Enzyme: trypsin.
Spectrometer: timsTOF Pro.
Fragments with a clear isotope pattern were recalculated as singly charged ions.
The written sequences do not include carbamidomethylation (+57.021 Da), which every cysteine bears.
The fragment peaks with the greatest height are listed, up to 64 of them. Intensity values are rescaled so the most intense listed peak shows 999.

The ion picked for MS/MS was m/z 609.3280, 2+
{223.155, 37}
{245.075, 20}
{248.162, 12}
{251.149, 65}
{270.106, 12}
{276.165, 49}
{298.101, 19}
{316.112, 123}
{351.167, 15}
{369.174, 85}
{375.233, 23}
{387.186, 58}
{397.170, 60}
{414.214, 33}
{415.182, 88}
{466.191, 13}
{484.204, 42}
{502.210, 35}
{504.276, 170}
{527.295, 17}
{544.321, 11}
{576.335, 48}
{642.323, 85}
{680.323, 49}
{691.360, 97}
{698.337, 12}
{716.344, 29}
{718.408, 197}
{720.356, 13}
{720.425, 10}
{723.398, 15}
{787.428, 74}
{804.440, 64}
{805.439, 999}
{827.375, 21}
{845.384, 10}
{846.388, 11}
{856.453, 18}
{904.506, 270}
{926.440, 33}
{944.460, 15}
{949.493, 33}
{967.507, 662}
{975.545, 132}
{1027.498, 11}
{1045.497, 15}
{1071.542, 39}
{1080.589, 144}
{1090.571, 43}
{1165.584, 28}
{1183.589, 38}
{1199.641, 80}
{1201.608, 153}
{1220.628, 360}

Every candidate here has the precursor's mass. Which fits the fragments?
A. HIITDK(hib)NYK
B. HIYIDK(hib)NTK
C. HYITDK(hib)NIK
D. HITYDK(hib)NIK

B, which is HIYIDK(hib)NTK.

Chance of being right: 0.90
Labelled peaks: a2+ 223.16; y2+ 248.16; b2+ 251.15; b3+ 414.21; b4+ 527.30; y4+ 576.34; b5+ 642.32; y5+ 691.36; y6+ 804.44; b6+ 856.45; y7-H2O+ 949.49; y7+ 967.51; b8+ 1071.54; y8+ 1080.59